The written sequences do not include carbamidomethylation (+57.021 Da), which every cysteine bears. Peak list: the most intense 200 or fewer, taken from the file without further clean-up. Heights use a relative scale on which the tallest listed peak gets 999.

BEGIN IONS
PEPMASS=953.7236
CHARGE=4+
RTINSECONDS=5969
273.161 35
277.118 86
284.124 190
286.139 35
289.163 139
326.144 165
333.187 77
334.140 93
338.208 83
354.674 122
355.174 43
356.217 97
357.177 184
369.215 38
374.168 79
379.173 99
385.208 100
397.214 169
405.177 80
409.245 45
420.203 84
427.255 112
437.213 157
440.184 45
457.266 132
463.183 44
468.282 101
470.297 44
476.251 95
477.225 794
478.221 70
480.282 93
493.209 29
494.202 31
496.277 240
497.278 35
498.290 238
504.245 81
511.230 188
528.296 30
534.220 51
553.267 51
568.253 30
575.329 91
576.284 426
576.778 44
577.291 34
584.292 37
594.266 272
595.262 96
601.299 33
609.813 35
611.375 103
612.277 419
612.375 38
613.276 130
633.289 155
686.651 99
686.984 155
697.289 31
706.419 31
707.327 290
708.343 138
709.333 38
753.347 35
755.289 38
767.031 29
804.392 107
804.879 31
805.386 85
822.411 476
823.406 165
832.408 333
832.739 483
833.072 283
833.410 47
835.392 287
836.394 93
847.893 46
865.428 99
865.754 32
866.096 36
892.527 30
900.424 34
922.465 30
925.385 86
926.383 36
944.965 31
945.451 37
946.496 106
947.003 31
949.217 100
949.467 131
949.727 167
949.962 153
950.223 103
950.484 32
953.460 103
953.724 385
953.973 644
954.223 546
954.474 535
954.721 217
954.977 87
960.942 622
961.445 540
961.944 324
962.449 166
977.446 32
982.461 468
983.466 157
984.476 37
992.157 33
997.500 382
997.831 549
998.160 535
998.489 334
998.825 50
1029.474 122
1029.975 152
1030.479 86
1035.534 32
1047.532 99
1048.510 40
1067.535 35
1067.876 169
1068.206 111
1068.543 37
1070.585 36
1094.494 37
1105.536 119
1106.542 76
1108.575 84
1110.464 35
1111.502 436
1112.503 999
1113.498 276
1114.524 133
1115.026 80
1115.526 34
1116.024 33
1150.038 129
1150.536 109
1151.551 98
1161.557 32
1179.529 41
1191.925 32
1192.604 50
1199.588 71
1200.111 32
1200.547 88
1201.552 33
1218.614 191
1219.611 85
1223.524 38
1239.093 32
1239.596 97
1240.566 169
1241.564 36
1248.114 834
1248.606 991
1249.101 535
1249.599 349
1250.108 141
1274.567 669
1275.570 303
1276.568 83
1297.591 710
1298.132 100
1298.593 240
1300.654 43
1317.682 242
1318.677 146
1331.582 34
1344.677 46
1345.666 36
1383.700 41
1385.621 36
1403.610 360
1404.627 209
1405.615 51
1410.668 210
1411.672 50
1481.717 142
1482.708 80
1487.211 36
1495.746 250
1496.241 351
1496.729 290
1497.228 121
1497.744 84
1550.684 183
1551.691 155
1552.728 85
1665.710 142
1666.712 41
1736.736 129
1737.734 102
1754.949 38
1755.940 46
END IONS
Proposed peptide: THSANTPIPEGLVPVAGLHPESPIMDSLGADRDFDR [99%]
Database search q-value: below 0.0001; Protein: Uncharacterized protein (Pden_1366, A1B1S3); Taxon: Paracoccus denitrificans; Residues whose order the peaks leave open: T1-H2, A4-N5, P9-E10, G17-L18, P20-E21, I24-D26, S27-D31, R32-D33, F34-R36
Fragment annotation: 437.21 y3, 708.34 y5, 354.67 y5^2, 576.28 y10^2, 504.25 y13^3, 804.39 y14^2, 847.89 y15^2, 960.94 y17^2, 1029.47 y18^2, 686.65 y18^3, 1114.52 y20^2, 1150.04 y21^2, 767.03 y21^3, 1199.59 y22^2, 1248.11 y23^2, 832.41 y23^3, 865.43 y24^3, 1495.75 y28^2, 997.50 y28^3, 1067.54 y30^3, 1191.93 y34^3, 326.14 b3, 511.23 b5, 612.28 b6, 709.33 b7, 822.41 b8, 1048.51 b10, 1105.54 b11, 553.27 b11^2, 1218.61 b12, 609.81 b12^2, 1317.68 b13, 1754.95 b18, 946.50 b19^2, 1035.53 b31^3, 1239.09 y23-18^2, 1239.60 y23-17^2, 1487.21 y28-17^2, 379.17 b4-18, 493.21 b5-18, 494.20 b5-17, 594.27 b6-18, 601.30 b12-17^2, 1300.65 b13-17, 949.22 precursor-18^4, 949.47 precursor-17^4, 953.72 precursor^4, 284.12 internal PEG, 374.17 internal SANT, 409.25 internal TPIP, 496.28 internal PEGLV, 575.33 internal PVAGLH, 355.17 y5^2+i, 497.28 internal PEGLV+i, 613.28 b6+i, 686.98 y18^3+i, 832.74 y23^3+i, 833.07 y23^3+2i, 833.41 y23^3+3i, 947.00 b19^2+i, 953.97 precursor^4+i, 954.22 precursor^4+2i, 954.47 precursor^4+3i, 961.45 y17^2+i, 961.94 y17^2+2i, 962.45 y17^2+3i, 997.83 y28^3+i, 998.16 y28^3+2i, 998.49 y28^3+3i, 1029.98 y18^2+i, 1030.48 y18^2+2i, 1106.54 b11+i, 1115.03 y20^2+i, 1115.53 y20^2+2i, 1116.02 y20^2+3i, 1150.54 y21^2+i, 1219.61 b12+i, 1248.61 y23^2+i, 1249.10 y23^2+2i, 1249.60 y23^2+3i, 1318.68 b13+i, 1496.24 y28^2+i, 1755.94 b18+i
Likely also present: AVADFEYEFQMVGMNR, 2+, precursor 953.93. Ions: 289.16 y2, 357.18 b4, 420.20 y3, 477.23 y4, 633.29 b6, 835.39 y7, 982.46 y8, 1111.50 y9, 1274.57 y10, 1403.61 y11, 1550.68 y12, 1665.71 y13, 1736.74 y14

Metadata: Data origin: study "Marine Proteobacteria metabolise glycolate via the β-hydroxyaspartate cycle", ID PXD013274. The sample originates from Paracoccus denitrificans PD1222. Experimental condition: strain: PD1222; material: cells; time: mid-exponential phase; extract: SDS lysate, tryptic peptides (SP3). Cleaved with trypsin. Acquisition instrument: Q Exactive.